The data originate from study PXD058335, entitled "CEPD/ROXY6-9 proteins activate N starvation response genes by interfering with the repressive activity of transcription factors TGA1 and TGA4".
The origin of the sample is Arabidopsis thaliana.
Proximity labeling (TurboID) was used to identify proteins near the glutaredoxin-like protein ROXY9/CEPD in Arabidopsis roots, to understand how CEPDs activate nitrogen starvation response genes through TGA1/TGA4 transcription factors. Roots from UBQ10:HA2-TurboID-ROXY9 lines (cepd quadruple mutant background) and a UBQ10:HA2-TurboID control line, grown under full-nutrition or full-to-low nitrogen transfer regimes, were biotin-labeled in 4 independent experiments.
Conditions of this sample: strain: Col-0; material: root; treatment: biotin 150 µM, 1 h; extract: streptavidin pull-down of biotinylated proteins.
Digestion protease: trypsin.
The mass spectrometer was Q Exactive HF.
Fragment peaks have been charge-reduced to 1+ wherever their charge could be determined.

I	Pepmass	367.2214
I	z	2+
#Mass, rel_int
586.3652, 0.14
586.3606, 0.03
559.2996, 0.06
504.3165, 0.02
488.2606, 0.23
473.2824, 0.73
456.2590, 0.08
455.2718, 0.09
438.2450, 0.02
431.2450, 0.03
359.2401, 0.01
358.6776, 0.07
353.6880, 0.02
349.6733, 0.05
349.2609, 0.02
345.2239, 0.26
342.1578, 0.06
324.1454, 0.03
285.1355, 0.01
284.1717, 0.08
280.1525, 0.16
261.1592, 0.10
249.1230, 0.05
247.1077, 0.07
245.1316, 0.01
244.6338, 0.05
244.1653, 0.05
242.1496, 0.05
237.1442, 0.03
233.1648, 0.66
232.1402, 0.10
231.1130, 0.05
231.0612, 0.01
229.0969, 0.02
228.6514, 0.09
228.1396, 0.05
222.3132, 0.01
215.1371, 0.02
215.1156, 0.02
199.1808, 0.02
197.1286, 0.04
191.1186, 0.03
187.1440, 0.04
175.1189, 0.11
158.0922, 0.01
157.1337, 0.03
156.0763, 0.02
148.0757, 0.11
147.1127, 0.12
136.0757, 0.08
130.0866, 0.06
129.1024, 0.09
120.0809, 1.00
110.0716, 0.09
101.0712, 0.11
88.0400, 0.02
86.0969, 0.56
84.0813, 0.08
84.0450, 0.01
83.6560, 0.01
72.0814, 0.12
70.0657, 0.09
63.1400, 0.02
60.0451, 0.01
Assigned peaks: 175.12 is y1 +R; 232.14 is y2 +G; 345.22 is y3 +L; 473.28 is y5 +GA; 237.14 is y5++; 586.37 is y6 +L; 261.16 is b2 +FL; 158.09 is y1-NH3; 215.12 is y2-NH3; 456.26 is y5-NH3; 233.16 is a2; 242.15 is LGA internal; 86.10 is immonium L/I; 120.08 is immonium F
Assignment: FLGALGR
Reliability: fair
Alternative assignments: FLGAIGR (speculative)
The I/L forms fit the peaks equally well.
Observed mass: 732.428 Da